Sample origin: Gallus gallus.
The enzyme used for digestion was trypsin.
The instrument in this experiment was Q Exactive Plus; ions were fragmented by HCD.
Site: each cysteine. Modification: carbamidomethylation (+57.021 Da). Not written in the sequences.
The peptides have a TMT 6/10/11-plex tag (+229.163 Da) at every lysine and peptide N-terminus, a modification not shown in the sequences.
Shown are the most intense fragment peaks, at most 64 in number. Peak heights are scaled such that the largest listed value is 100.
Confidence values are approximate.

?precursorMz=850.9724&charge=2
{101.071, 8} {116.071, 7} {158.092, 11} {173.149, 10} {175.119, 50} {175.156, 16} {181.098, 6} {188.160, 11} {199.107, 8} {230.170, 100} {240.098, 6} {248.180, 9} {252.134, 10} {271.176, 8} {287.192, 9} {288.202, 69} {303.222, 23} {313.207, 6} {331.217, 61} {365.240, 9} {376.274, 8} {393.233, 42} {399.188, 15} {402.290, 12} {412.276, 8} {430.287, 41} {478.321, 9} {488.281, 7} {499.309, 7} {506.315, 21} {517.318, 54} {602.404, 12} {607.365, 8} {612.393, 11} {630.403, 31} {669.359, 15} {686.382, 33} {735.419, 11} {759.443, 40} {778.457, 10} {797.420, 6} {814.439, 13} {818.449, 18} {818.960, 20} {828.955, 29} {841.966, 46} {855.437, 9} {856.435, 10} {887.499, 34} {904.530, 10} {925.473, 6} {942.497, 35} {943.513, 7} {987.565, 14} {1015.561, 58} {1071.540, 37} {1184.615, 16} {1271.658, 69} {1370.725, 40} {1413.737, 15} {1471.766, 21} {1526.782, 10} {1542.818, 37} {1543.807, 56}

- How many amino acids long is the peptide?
  13 residues long.

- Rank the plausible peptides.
  TVSIEQQPTAELR
Est. probability: 0.99

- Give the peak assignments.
  immonium Q = 101.071 | y1-NH3 = 158.092 | y1 = 175.119 | internal PT-H2O = 181.098 | internal PT = 199.107 | tag ion = 230.170 | y2-NH3 = 271.176 | y2 = 288.202 | a1 = 303.222 | b1 = 331.217 | internal PTAE = 399.188 | a2 = 402.290 | b2-H2O = 412.276 | b2 = 430.287 | y4 = 488.281 | b3-H2O = 499.309 | b3 = 517.318 | a4 = 602.404 | b4-H2O = 612.393 | b4 = 630.403 | y6-NH3 = 669.359 | y6 = 686.382 | b5 = 759.443 | y7-NH3 = 797.420 | y7 = 814.439 | parent-H2O++ = 841.966 | b6 = 887.499 | y8-NH3 = 925.473 | y8 = 942.497 | a7 = 987.565 | b7 = 1015.561 | y9 = 1071.540 | y10 = 1184.615 | y11 = 1271.658 | y12 = 1370.725 | b11 = 1413.737

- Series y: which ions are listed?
  y1, y2, y4, y6, y7, y8, y9, y10, y11 and y12.

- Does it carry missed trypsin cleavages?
  No missed sites.